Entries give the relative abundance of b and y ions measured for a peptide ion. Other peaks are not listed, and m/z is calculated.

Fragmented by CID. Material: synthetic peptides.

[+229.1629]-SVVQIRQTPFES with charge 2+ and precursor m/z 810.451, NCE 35
317.202 11 b1+
416.271 15 b2+
456.795 10 b6++
479.214 10 y4+
515.339 17 b3+
520.824 5 b7++
571.348 14 b8++
580.261 5 y5+
602.820 3 y10++
619.875 5 b9++
643.398 28 b4+
652.354 1 y11++
693.409 29 b10++
708.320 17 y6+
756.482 20 b5+
757.930 100 b11++
864.421 14 y7+
912.583 7 b6+
977.505 10 y8+
1040.641 4 b7+
1105.564 15 y9+
1141.689 17 b8+
1204.632 18 y10+
1303.700 10 y11+
1385.810 1 b10+

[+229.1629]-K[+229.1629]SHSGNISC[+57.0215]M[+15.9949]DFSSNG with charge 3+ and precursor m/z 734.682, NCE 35
277.114 2 y3+
294.218 1 b1++
364.146 5 y4+
406.263 5 b3++
449.779 2 b4++
478.290 1 b5++
511.215 5 y5+
535.311 9 b6++
587.428 9 b1+
591.853 15 b7++
626.242 12 y6+
635.369 23 b8++
674.460 4 b2+
715.385 9 b9++
773.277 2 y7+
788.902 21 b10++
808.309 1 y15++
811.519 2 b3+
846.416 60 b11++
919.950 100 b12++
933.308 2 y8+
955.573 6 b5+
963.466 32 b13++
1006.982 11 b14++
1020.340 5 y9+
1133.424 1 y10+

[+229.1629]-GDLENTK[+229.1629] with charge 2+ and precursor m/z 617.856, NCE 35
287.192 8 b1+
360.708 5 y4++
376.276 62 y1+
402.219 100 b2+
417.250 3 y5++
477.323 26 y2+
515.303 21 b3+
591.366 68 y3+
644.345 49 b4+
720.409 23 y4+
758.388 23 b5+
833.493 87 y5+
859.436 21 b6+
948.520 8 y6+

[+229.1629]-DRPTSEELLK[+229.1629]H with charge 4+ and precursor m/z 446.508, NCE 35
156.077 5 y1+
257.171 2 y2++
313.713 1 y3++
370.255 4 y4++
428.245 1 y9+++
434.776 4 y5++
458.240 2 b6++
513.335 4 y2+
522.762 9 b7++
543.319 100 b10+++
579.304 8 b8++
635.846 6 b9++
641.864 1 y9++

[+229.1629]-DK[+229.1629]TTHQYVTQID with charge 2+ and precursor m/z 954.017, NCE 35
345.197 9 b1+
375.187 2 y3+
575.304 2 y5+
585.338 28 b6++
603.293 1 y10++
666.869 67 b7++
702.455 24 b2+
716.403 80 b8++
738.367 11 y6+
766.927 31 b9++
803.503 12 b3+
830.957 88 b10++
866.425 19 y7+
887.499 100 b11++
904.550 27 b4+
1041.609 7 b5+
1104.532 2 y9+
1169.668 11 b6+
1205.580 2 y10+
1332.731 3 b7+
1431.800 2 b8+
1562.838 3 y11+

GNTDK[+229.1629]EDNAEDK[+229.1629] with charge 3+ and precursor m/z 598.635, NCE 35
246.155 3 y2++
273.119 1 b3+
346.195 1 y4++
373.206 4 b5++
376.276 50 y1+
388.146 4 b4+
403.216 7 y5++
437.727 7 b6++
460.730 8 y6++
491.303 88 y2+
495.241 12 b7++
525.251 16 y7++
552.262 19 b8++
587.781 51 b9++
620.345 100 y3+
652.302 27 b10++
691.382 53 y4+
703.880 14 y8++
709.815 23 b11++
745.404 11 b5+
761.393 18 y9++
805.425 18 y5+
811.917 11 y10++
868.939 3 y11++
874.447 9 b6+
920.452 12 y6+
989.474 7 b7+
1049.495 3 y7+

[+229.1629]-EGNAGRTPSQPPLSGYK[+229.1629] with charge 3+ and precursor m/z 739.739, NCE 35
359.213 19 b1+
376.276 43 y1+
407.722 5 b6++
416.234 10 b2+
447.268 10 y6++
458.246 5 b7++
495.795 100 y7++
506.772 5 b8++
530.277 14 b3+
539.339 14 y2+
550.288 29 b9++
559.824 5 y8++
596.361 24 y3+
601.314 10 b4+
603.340 14 y9++
614.318 48 b10++
651.866 10 y10++
658.336 29 b5+
662.844 33 b11++
683.393 62 y4+
702.390 24 y11++
711.370 38 b12++
767.912 14 b13++
780.441 19 y12++
796.477 19 y5+
808.952 14 y13++
811.428 10 b14++
814.437 5 b6+
839.939 14 b15++
844.470 24 y14++
893.529 38 y6+
901.492 5 y15++
915.485 14 b7+
921.471 38 b16++
930.002 81 y16++
990.582 67 y7+
1012.537 5 b8+
1227.628 24 b10+
1302.725 5 y10+
1324.681 5 b11+

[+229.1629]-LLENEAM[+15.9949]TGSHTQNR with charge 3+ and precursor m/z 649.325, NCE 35
328.167 20 y5++
400.194 40 y7++
417.220 20 y3+
450.718 60 y8++
456.338 20 b2+
518.268 80 y4+
524.235 60 y9++
559.754 60 y10++
585.381 60 b3+
655.327 40 y5+
681.297 20 y12++
699.424 40 b4+
714.853 40 b11++
742.359 40 y6+
765.377 20 b12++
799.381 80 y7+
828.466 80 b5+
829.406 60 b13++
886.428 60 b14++
899.504 80 b6+
900.428 100 y8+
1047.464 20 y9+

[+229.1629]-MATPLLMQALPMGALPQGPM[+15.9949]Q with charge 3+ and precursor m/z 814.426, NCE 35
391.165 3 y3+
448.186 7 y4+
533.295 5 b3+
576.245 1 y5+
673.297 95 y6+
743.432 16 b5+
786.381 26 y7+
856.516 33 b6+
857.419 15 y8+
914.440 12 y9+
987.557 14 b7+
1045.480 4 y10+
1115.615 4 b8+
1142.533 100 y11+
1186.653 5 b9+
1255.617 5 y12+
1299.737 40 b10+